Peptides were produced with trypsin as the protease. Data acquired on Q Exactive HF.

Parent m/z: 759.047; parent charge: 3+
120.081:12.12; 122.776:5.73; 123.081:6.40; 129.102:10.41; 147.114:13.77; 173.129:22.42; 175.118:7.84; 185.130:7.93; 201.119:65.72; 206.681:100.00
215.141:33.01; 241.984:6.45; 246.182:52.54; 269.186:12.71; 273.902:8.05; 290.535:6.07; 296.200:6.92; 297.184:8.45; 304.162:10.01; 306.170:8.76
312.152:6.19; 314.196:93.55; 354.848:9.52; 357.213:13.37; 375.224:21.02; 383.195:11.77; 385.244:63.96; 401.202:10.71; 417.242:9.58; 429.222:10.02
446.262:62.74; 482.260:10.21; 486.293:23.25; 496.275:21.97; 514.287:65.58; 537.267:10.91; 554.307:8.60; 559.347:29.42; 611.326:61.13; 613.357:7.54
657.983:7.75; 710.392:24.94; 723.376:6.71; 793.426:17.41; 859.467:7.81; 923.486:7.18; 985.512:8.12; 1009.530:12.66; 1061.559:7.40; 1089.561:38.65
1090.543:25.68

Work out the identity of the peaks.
{"175.118": "y(1)", "304.162": "y(2)", "417.242": "y(3)", "554.307": "y(4)", "611.326": "y(5)", "306.170": "y(5)^2+", "710.392": "y(6)", "429.222": "y(7)^2+", "859.467": "b(7)", "1089.561": "b(9)", "537.267": "y(4)-NH3", "215.141": "a(2)", "1061.559": "a(9)", "120.081": "immonium F"}

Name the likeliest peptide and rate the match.
ELAERLFTELSEM(+15.99)VGHIER (prob. 90%)